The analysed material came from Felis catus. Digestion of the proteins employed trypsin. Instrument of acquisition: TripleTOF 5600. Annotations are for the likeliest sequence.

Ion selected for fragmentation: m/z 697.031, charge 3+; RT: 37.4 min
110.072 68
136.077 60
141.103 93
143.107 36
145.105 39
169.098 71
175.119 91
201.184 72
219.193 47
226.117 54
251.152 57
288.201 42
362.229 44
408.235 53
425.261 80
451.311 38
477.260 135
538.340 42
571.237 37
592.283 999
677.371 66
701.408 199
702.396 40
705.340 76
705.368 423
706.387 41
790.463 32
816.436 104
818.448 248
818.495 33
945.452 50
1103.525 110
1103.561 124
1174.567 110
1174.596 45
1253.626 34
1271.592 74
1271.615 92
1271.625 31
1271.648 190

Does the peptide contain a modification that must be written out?
Yes, the peptide carries an iTRAQ 8-plex tag on the N-terminus.

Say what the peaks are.
175.119 [y1+ +R], 288.201 [y2+ +I], 425.261 [y3+ +H], 538.340 [y4+ +I], 701.408 [y5+ +Y], 816.436 [y6+ +D], 1103.561 [y9+ +GTE], 1174.596 [y10+ +A], 1271.648 [y11+ +P], 362.229 [b1+ +(itraq8)-G], 477.260 [b2+ +D], 592.283 [b3+ +D], 705.368 [b4+ +L], 818.448 [b5+ +L], 408.235 [y3-NH3+], 1253.626 [y11-H2O+], 677.371 [a4+], 790.463 [a5+], 141.103 [internal-PA-CO], 169.098 [internal-PA], 226.117 [internal-PAG], 251.152 [internal-IH], 571.237 [internal-PAGTED], 110.072 [imm H], 136.077 [imm Y]

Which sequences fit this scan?
1. (itraq8)-GDDLLPAGTEDYIHIR (prob. 99%)

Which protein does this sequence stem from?
SUI1 domain-containing protein (EIF1, A0ABI7Z467), residues 19 to 34.

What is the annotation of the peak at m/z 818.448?
The m/z 818.448 peak is b5+, meaning the first 5 residues (GDDLL), charge 1+.